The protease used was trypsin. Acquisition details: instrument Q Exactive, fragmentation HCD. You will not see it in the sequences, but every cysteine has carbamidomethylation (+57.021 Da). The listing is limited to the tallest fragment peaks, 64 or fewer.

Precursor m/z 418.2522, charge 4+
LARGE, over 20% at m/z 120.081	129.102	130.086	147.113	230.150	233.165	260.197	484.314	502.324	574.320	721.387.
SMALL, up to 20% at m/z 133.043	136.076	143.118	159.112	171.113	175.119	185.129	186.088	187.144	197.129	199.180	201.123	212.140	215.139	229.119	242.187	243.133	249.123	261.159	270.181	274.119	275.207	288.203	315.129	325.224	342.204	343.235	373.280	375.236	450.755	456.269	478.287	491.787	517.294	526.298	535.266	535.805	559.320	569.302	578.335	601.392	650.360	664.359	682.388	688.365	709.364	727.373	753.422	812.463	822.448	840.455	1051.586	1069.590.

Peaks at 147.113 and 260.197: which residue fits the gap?
The spacing of 113.084 matches leucine or isoleucine (L/I), whose residue mass is 113.084.

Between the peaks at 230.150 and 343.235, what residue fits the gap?
The observed gap, 113.085, agrees with the residue mass of leucine or isoleucine (L/I), 113.084.

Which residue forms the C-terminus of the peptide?
Lysine, i.e. K.

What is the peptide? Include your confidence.
TKITVRPDASVELIK
Estimated confidence: confident, 99%
Alternatives: n/a

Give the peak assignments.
{"129.10": "y1-H2O", "130.09": "y1-NH3", "147.11": "y1", "187.14": "y3(2+)", "212.14": "b2-H2O", "230.15": "b2", "242.19": "y2-H2O", "260.20": "y2", "325.22": "b3-H2O", "342.20": "int VEL", "343.24": "b3", "373.28": "y3", "456.27": "b8(2+)", "484.31": "y4-H2O", "491.79": "b9(2+)", "502.32": "y4", "526.30": "b10-H2O(2+)", "601.39": "y5", "1051.59": "b10-H2O"}

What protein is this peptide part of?
Neuroglian (NEMVEDRAFT_v1g240518, A7RT95), residues 594 to 608.

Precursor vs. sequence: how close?
The theoretical value, m/z 418.2516, yields a relative error of +1.4 ppm.

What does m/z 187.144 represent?
m/z 187.144: y3(2+), the last 3 residues (LIK), charge 2+.

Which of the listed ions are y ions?
y1, y2, y3, y4 and y5.